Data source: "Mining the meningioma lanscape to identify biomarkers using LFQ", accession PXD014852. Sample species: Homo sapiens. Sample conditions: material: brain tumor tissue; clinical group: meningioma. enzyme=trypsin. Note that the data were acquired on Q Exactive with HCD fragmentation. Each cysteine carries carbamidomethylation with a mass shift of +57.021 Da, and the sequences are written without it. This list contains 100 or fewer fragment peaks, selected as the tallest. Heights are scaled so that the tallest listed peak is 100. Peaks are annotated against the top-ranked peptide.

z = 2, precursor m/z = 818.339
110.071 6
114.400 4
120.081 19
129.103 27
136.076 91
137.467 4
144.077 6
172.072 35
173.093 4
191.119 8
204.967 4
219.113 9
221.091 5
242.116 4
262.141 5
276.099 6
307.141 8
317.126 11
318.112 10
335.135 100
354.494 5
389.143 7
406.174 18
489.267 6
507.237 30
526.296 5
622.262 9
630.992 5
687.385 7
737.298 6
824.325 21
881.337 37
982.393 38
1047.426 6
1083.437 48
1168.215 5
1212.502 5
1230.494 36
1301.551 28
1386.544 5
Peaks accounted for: y4 at 507.237 | y5 at 622.262 | y6 at 737.298 | y7 at 824.325 | y8 at 881.337 | y9 at 982.393 | y10 at 1083.437 | y11 at 1230.494 | b2 at 172.072 | b3 at 335.135 | b4 at 406.174 | b13 at 1301.551 | y11-H2O at 1212.502 | b3-H2O at 317.126 | b3-NH3 at 318.112 | b4-NH3 at 389.143 | a2 at 144.077 | a3 at 307.141 | internal AT at 173.093 | internal AF-CO at 191.119 | internal AF at 219.113 | internal GY at 221.091 | Imm-F at 120.081 | Imm-Y at 136.076
First choice: NGYAFTTGSDDATCR
Estimated probability: 99%
Next best: nothing close
Formula: C66H98N20O27S
Theoretical neutral mass: 1634.6631 Da
Intensity explained: 85%
Bond coverage: 11 of 14
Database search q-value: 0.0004
Protein match: Guanine nucleotide-binding protein G(I)/G(S)/G(T) subunit beta-2 (GNB2, P62879)
Measured neutral mass: 1634.663 Da
Specificity: one end was not made by the enzyme